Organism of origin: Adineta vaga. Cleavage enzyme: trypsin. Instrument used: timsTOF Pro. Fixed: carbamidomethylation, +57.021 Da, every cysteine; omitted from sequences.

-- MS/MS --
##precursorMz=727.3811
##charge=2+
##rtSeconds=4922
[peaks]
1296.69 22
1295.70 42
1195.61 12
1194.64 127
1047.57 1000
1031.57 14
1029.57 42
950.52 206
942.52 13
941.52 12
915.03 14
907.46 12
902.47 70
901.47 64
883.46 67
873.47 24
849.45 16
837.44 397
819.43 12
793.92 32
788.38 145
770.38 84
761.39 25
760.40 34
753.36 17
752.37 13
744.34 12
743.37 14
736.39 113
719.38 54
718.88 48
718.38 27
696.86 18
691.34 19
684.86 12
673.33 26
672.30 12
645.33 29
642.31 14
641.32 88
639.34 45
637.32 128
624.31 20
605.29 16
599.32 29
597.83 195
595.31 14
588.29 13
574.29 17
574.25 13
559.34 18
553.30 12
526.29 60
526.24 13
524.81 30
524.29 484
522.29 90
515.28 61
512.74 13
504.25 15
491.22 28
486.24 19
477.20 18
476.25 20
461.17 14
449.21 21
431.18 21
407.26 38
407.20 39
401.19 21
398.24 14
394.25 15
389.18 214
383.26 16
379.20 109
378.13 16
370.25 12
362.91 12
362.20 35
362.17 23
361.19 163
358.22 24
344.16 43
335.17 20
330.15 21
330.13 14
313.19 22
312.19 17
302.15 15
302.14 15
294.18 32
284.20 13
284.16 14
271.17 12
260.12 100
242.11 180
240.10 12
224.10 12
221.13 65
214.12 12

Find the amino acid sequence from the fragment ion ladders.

The precursor sits at m/z 727.3811 with charge 2+, so the neutral mass is 1452.748 Da.

y series from the C-terminal end, starting value H2O + H+ (19.018):
y(n) 407.26: +388.24 = an unread stretch
y(n) 522.29: +115.03 = D
y(n) 637.32: +115.03 = D
y(n) 736.39: +99.07 = V
y(n) 837.44: +101.05 = T
y(n) 950.52: +113.08 = L/I
y(n) 1047.57: +97.05 = P
y(n) 1194.64: +147.07 = F
y(n) 1295.70: +101.06 = T
Remaining mass between the last y ion and MH+: 158.05 = a gap that may be A + S, or G + T (this step gives no order)

b series from the N-terminal end, starting value H+ (1.007):
b(n) 260.12: +259.11 = a gap that may be C(+57.02) + V, or M + Q (this step gives no order)
b(n) 407.20: +147.08 = F
b(n) 504.25: +97.05 = P
b(n) 718.38: +214.13 = a gap that may be L/I + T (this step gives no order)

That gives [gap 158.05]TFPLTVDD[gap 388.24]; these steps do not settle the rest. I and L are not distinguished.

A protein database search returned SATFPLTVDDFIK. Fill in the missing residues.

SA accounts for the 158.05 gap (calc. 158.069).
FIK accounts for the 388.24 gap (calc. 388.247).
The peptide's calculated mass is 1452.750 Da.

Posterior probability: 0.99
Fragment matches: 407.26: y3 | 522.29: y4 | 637.32: y5 | 736.39: y6 | 837.44: y7 | 950.52: y8 | 1047.57: y9 | 524.29: y9²⁺ | 1194.64: y10 | 597.83: y10²⁺ | 1295.70: y11 | 260.12: b3 | 407.20: b4 | 504.25: b5 | 718.38: b7 | 819.43: y7-H2O | 1029.57: y9-H2O | 515.28: y9-H2O²⁺ | 639.34: y11-H2O²⁺ | 242.11: b3-H2O | 389.18: b4-H2O | 486.24: b5-H2O | 599.32: b6-H2O | 379.20: a4 | 476.25: a5 | 718.88: p-NH3²⁺ | 294.18: internal PLT-H2O | 312.19: internal PLT | 330.13: internal VDD | 358.22: internal FPL | 378.13: internal DDF | 431.18: internal TVDD | 491.22: internal DDFI | 526.29: internal PLTVD | 641.32: internal PLTVDD | 719.38: p-NH3²⁺ M+1